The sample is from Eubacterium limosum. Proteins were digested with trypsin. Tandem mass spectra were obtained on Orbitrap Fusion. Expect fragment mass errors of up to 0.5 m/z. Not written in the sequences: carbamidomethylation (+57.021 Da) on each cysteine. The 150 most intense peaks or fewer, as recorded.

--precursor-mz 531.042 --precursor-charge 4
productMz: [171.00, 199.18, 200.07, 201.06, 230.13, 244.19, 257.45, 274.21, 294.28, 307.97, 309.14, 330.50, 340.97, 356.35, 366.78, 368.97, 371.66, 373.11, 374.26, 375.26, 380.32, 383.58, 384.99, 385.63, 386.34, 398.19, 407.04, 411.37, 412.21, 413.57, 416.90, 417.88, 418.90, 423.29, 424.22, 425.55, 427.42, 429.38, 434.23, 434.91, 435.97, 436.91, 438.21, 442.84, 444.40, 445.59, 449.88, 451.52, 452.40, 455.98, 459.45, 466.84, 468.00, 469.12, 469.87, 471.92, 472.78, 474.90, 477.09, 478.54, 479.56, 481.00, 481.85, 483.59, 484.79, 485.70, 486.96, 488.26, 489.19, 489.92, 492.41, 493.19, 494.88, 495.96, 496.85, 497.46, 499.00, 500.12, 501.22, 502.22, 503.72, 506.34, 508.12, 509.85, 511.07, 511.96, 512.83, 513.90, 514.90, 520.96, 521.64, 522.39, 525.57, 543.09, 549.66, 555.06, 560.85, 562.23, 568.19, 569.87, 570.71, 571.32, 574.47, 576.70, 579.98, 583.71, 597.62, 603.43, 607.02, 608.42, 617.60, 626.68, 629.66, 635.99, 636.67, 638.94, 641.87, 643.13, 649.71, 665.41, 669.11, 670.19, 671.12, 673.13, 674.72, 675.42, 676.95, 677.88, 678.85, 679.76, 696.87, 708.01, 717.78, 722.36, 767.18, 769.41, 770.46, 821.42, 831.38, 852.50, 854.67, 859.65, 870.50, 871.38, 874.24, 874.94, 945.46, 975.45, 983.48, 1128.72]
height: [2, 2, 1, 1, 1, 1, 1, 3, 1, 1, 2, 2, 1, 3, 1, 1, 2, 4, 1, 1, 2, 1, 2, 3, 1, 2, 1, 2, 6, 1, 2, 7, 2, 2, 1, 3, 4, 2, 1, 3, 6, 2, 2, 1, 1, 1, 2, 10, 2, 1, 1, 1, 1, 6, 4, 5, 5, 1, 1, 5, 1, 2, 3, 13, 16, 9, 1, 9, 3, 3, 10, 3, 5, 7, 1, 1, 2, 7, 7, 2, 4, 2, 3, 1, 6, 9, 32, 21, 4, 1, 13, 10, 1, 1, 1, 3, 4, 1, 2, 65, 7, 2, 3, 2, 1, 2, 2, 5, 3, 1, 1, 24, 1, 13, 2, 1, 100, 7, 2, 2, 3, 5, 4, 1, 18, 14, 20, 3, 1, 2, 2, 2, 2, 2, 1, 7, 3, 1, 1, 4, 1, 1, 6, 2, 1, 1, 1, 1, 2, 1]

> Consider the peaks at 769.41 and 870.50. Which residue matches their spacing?
The spacing of 101.09 matches threonine (T), whose residue mass is 101.05.

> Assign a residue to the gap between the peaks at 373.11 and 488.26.
The step is 115.15; aspartate (D) has residue mass 115.03 and matches it.

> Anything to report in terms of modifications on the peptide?
Nope.

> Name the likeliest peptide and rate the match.
  VVDKVEVTIYTKEEDVVR (prob. 99%)

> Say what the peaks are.
b(2) = 199.18, y(2) = 274.21, y(3) = 373.11, y(3) 13C = 374.26, y(11)^3+ = 451.52, y(12)^3+ = 484.79, y(4) = 488.26, y(4) 13C = 489.19, b(9)^2+ = 492.41, y(9)^2+ = 569.87, y(10)^2+ = 626.68, y(16)^3+ = 641.87, y(17)^3+ = 674.72, y(11)^2+ = 676.95, b(7) = 769.41, b(7) 13C = 770.46, b(8)-18 = 852.50, b(8) = 870.50, b(8) 13C = 871.38

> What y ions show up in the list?
y2, y3, y4, y9, y10, y11, y12, y16 and y17.

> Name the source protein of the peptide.
CO-methylating acetyl-CoA synthase (acsB, A0AAC9W319), residues 444 to 461; it is shared, with other genes numbering 1.

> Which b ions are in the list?
b2, b7, b8 and b9.